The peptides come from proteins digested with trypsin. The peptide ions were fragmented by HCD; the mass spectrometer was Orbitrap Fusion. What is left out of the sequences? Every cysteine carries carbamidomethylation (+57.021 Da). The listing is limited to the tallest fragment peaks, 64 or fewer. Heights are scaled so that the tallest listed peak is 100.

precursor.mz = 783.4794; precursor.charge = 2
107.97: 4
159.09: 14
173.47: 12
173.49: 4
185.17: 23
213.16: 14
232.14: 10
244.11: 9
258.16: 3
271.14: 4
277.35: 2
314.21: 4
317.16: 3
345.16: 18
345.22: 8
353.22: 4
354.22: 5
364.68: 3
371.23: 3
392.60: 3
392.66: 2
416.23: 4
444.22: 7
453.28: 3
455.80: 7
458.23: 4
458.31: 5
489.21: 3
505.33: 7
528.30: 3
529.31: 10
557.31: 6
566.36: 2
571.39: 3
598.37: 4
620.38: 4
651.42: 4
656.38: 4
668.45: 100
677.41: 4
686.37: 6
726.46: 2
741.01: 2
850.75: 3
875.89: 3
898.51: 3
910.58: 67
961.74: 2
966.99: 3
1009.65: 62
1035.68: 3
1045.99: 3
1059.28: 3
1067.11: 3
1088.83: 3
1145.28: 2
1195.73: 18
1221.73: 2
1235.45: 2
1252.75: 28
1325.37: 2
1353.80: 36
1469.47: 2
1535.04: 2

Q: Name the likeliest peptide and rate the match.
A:
#1 LVTGWVK(+114.04)PIIIGR [firm, 99%]

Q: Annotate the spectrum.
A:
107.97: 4 [n/a]
159.09: 14 [imm. W]
173.47: 12 [n/a]
173.49: 4 [n/a]
185.17: 23 [a2+]
213.16: 14 [b2+]
232.14: 10 [y2+]
244.11: 9 [GW internal]
258.16: 3 [n/a]
271.14: 4 [n/a]
277.35: 2 [n/a]
314.21: 4 [b3+]
317.16: 3 [n/a]
345.16: 18 [TGW internal]
345.22: 8 [y3+]
353.22: 4 [b4-H2O+]
354.22: 5 [n/a]
364.68: 3 [n/a]
371.23: 3 [b4+]
392.60: 3 [n/a]
392.66: 2 [n/a]
416.23: 4 [n/a]
444.22: 7 [VTGW internal]
453.28: 3 [K(+114.04)PI internal]
455.80: 7 [y7++]
458.23: 4 [n/a]
458.31: 5 [y4+]
489.21: 3 [n/a]
505.33: 7 [y8++]
528.30: 3 [n/a]
529.31: 10 [n/a]
557.31: 6 [b5+]
566.36: 2 [n/a]
571.39: 3 [y5+]
598.37: 4 [y9++]
620.38: 4 [n/a]
651.42: 4 [y6-NH3+]
656.38: 4 [b6+]
668.45: 100 [y6+]
677.41: 4 [y11++]
686.37: 6 [n/a]
726.46: 2 [n/a]
741.01: 2 [n/a]
850.75: 3 [n/a]
875.89: 3 [n/a]
898.51: 3 [b7+]
910.58: 67 [y7+]
961.74: 2 [n/a]
966.99: 3 [n/a]
1009.65: 62 [y8+]
1035.68: 3 [n/a]
1045.99: 3 [n/a]
1059.28: 3 [n/a]
1067.11: 3 [n/a]
1088.83: 3 [n/a]
1145.28: 2 [n/a]
1195.73: 18 [y9+]
1221.73: 2 [b10+]
1235.45: 2 [n/a]
1252.75: 28 [y10+]
1325.37: 2 [n/a]
1353.80: 36 [y11+]
1469.47: 2 [n/a]
1535.04: 2 [n/a]

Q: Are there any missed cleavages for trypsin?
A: Count: 0.

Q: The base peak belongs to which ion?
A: Ion: y6+. m/z: 668.45. Corresponds to the last 6 residues (PIIIGR), charge 1+.

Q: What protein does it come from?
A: Isocitrate dehydrogenase [NADP] cytoplasmic (Idh1, O88844), residues 120 to 132.